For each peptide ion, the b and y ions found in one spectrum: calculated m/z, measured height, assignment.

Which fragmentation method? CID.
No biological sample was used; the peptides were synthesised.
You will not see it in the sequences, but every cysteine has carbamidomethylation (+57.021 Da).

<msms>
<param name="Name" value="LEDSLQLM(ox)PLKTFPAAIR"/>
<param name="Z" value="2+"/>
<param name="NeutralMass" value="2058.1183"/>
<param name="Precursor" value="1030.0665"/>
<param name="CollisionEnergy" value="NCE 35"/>
<mzs>527.3300 674.3984 775.4461 799.4196 851.4896 903.5411 909.0031 946.4550 1113.6779 1260.7133 1373.7974</mzs>
<intensities>154 154 308 77 461 154 231 154 1000 231 154</intensities>
<annotation>"y5" "y6" "y7" "b7" "y15^2" "y8" "y16^2" "b8" "y10" "y11" "y12"</annotation>
</msms>

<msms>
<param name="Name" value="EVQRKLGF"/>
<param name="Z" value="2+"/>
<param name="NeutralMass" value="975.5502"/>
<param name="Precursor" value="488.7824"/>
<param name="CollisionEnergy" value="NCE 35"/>
<mzs>166.0863 223.1077 229.1183 310.6976 321.1901 336.1918 357.1768 374.7269 377.7321 406.2429 424.2610 464.2867 513.2780 620.3879 641.3729 748.4464 754.4570 811.4785 847.5148</mzs>
<intensities>270 222 95 16 32 175 254 413 556 1000 873 79 111 111 444 190 238 63 32</intensities>
<annotation>"y1" "y2" "b2" "y5^2" "b5^2" "y3" "b3" "y6^2" "b6^2" "b7^2" "y7^2" "y4" "b4" "y5" "b5" "y6" "b6" "b7" "y7"</annotation>
</msms>

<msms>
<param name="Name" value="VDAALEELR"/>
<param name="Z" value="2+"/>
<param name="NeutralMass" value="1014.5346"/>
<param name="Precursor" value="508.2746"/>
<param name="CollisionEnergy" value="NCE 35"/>
<mzs>175.1190 215.1026 286.1397 288.2030 330.1898 357.1768 401.2269 417.2456 458.7404 470.2609 546.2882 599.3035 659.3723 728.3461 730.4094 801.4465 841.4302 916.4734</mzs>
<intensities>82 296 265 143 51 245 143 347 31 337 959 112 1000 71 367 633 92 102</intensities>
<annotation>"y1" "b2" "b3" "y2" "y5^2" "b4" "y7^2" "y3" "y8^2" "b5" "y4" "b6" "y5" "b7" "y6" "y7" "b8" "y8"</annotation>
</msms>

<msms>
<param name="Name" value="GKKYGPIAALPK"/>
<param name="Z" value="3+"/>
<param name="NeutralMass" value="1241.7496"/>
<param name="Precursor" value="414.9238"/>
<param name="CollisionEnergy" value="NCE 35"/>
<mzs>147.1128 186.1237 214.6470 244.1656 250.1656 267.6554 306.7076 314.2187 316.1818 355.2340 357.2496 372.7238 383.7447 408.2423 428.2867 443.7609 465.2764 477.2820 499.3239 500.3029 529.3239 534.3035 548.8293 593.3713 612.4079 631.3562 709.4607 744.4403 766.4822 815.4774 886.5145 929.5455 999.5986</mzs>
<intensities>60 95 24 393 48 36 36 60 190 226 202 488 95 119 310 202 107 83 1000 690 929 155 143 36 226 83 48 71 36 60 36 36 48</intensities>
<annotation>"y1" "b2" "y4^2" "y2" "y5^2" "b5^2" "y6^2" "b3" "b6^2" "y7^2" "y3" "b7^2" "y8^2" "b8^2" "y4" "b9^2" "y9^2" "b4" "y5" "b10^2" "y10^2" "b5" "b11^2" "y11^2" "y6" "b6" "y7" "b7" "y8" "b8" "b9" "y9" "b10"</annotation>
</msms>

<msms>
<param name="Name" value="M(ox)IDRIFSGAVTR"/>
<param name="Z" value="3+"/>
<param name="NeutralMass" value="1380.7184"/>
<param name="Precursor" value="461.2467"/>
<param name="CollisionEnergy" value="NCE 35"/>
<mzs>175.1190 223.6397 252.1505 261.1267 276.1666 295.6665 323.1731 369.2007 375.2350 376.1537 396.7073 425.7427 440.2233 446.2722 468.7340 503.2936 504.2526 532.2548 553.7868 561.3067 590.3256 604.3106 617.8488 645.3389 737.3940 792.4073 879.4393</mzs>
<intensities>10 10 30 40 80 110 80 50 170 60 240 30 1000 130 20 270 160 20 30 240 440 20 50 170 40 90 20</intensities>
<annotation>"y1" "y4^2" "y5^2" "b2" "y2" "y6^2" "b5^2" "y7^2" "y3" "b3" "b6^2" "y8^2" "b7^2" "y4" "b8^2" "y5" "b9^2" "b4" "b10^2" "y10^2" "y6" "b11^2" "y11^2" "b5" "y7" "b6" "b7"</annotation>
</msms>

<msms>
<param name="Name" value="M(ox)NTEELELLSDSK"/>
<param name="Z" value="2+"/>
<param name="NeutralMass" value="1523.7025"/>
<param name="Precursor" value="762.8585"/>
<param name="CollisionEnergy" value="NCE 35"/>
<mzs>234.1448 262.0856 349.1718 363.1333 436.2038 492.1759 549.2878 621.2184 632.3193 662.3719 689.3408 734.3026 791.4146 863.3452 904.4986 976.4292 1033.5411 1089.5133 1162.5837 1176.5453 1263.6315 1291.5723 1377.6744 1378.6042</mzs>
<intensities>140 250 140 130 1000 120 600 160 40 640 30 180 590 180 550 280 600 560 650 110 460 100 40 60</intensities>
<annotation>"y2" "b2" "y3" "b3" "y4" "b4" "y5" "b5" "y11^2" "y6" "y12^2" "b6" "y7" "b7" "y8" "b8" "y9" "b9" "y10" "b10" "y11" "b11" "y12" "b12"</annotation>
</msms>

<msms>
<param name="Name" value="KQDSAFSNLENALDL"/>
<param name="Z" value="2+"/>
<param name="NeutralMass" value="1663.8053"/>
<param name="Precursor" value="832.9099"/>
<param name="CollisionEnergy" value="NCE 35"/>
<mzs>360.2129 372.1878 431.2500 459.2198 530.2569 545.2930 617.7886 653.3071 674.3356 677.3253 709.8492 764.3574 767.3626 787.4196 878.4003 901.4625 988.4946 991.4843 1120.5270 1135.5630 1206.6001 1234.5698 1305.6069 1408.6591 1418.6910</mzs>
<intensities>30 20 20 20 70 40 20 360 70 200 390 70 1000 80 90 30 110 140 180 70 20 80 120 20 60</intensities>
<annotation>"y3" "b3" "y4" "b4" "b5" "y5" "b11^2" "b12^2" "y6" "b6" "b13^2" "b7" "b14^2" "y7" "b8" "y8" "y9" "b9" "b10" "y10" "y11" "b11" "b12" "y13" "b13"</annotation>
</msms>

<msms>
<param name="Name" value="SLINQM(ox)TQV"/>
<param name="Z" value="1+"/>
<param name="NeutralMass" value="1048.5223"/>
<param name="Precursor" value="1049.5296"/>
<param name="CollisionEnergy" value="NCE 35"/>
<mzs>428.2504 494.2279 556.3090 622.2865 703.3444 736.3294 804.3920 849.4135 932.4506</mzs>
<intensities>20 90 130 230 340 550 230 350 1000</intensities>
<annotation>"b4" "y4" "b5" "y5" "b6" "y6" "b7" "y7" "b8"</annotation>
</msms>

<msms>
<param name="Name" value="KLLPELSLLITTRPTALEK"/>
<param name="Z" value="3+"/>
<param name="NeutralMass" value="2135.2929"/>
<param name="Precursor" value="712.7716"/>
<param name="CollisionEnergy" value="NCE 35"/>
<mzs>355.2704 565.3324 581.3657 611.3945 621.8745 658.3770 661.9183 678.4165 694.4498 721.9325 739.9689 778.4745 781.4818 788.4952 814.4781 839.0191 842.9958 874.5377 891.5222 894.5659 915.5258 931.0797 948.0642 995.6010 1004.6063 1007.6500 1016.5735 1129.6576 1242.7416</mzs>
<intensities>50 20 30 20 30 40 20 20 190 10 10 50 10 10 20 20 70 30 1000 30 20 40 430 130 370 20 30 30 10</intensities>
<annotation>"b3" "y10^2" "b5" "b11^2" "y11^2" "y6" "b12^2" "y12^2" "b6" "y13^2" "b13^2" "y14^2" "b7" "b14^2" "y7" "b15^2" "y15^2" "b16^2" "y16^2" "b8" "y8" "b17^2" "y17^2" "b18^2" "y18^2" "b9" "y9" "y10" "y11"</annotation>
</msms>

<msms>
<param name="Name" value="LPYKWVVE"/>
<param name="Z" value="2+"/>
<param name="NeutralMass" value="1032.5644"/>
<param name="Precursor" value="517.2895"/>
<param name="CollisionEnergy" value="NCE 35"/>
<mzs>148.0604 211.1441 247.1288 346.1973 374.2074 394.2287 412.2211 443.7629 460.7475 502.3024 532.2766 660.3715 688.3817 787.4501 823.4349 886.5186 920.4876</mzs>
<intensities>30 50 110 10 30 30 30 280 1000 70 20 50 20 200 250 310 60</intensities>
<annotation>"y1" "b2" "y2" "y3" "b3" "b6^2" "y6^2" "b7^2" "y7^2" "b4" "y4" "y5" "b5" "b6" "y6" "b7" "y7"</annotation>
</msms>

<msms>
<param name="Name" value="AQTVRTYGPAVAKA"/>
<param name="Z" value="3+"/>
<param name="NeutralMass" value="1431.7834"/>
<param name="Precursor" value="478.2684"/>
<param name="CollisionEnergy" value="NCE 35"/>
<mzs>200.1030 278.6637 289.1870 301.1506 307.1870 388.2554 400.2191 410.7192 439.2299 459.2926 517.2931 523.2749 556.3202 566.8273 572.8091 608.3276 613.3668 617.3511 672.3751 681.3804 820.4312 877.4778</mzs>
<intensities>80 80 10 10 30 40 30 50 50 40 40 20 110 140 30 80 80 1000 30 10 20 20</intensities>
<annotation>"b2" "b5^2" "y3" "b3" "y7^2" "y4" "b4" "b7^2" "b8^2" "y5" "y10^2" "b10^2" "b5" "y11^2" "b11^2" "b12^2" "y7" "y12^2" "b13^2" "y13^2" "b7" "y9"</annotation>
</msms>